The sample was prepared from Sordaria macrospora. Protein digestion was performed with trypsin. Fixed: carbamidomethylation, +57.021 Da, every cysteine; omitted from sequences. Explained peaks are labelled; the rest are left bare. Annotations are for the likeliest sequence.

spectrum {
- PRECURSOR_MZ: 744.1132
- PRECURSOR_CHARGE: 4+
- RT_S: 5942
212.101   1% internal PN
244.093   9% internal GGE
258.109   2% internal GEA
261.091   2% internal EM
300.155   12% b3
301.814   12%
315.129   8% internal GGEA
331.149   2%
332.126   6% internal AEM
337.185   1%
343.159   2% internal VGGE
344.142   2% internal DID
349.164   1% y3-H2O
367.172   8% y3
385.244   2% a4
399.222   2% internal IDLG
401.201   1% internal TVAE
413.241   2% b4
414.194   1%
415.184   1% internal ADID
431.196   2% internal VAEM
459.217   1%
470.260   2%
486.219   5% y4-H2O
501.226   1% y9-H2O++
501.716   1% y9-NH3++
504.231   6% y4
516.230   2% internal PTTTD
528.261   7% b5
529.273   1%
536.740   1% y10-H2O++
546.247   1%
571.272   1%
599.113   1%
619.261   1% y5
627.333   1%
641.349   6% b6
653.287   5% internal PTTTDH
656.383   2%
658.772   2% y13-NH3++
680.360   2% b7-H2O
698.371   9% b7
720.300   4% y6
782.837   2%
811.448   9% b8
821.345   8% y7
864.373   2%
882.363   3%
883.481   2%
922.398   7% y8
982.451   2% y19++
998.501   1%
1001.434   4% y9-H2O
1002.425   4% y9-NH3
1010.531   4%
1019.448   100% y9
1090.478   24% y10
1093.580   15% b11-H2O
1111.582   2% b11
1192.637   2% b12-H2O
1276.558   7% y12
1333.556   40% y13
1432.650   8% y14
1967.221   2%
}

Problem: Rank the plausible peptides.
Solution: LADIDLGLAQTVAEMVGGEAPTTTDHPNH 0.99

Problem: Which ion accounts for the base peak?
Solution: mz=1019.448; ion=y9; description=the last 9 residues (PTTTDHPNH), charge 1+

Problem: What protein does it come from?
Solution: Catalase (SMACR_04557, A0A8S8ZIV8), residues 535 to 563.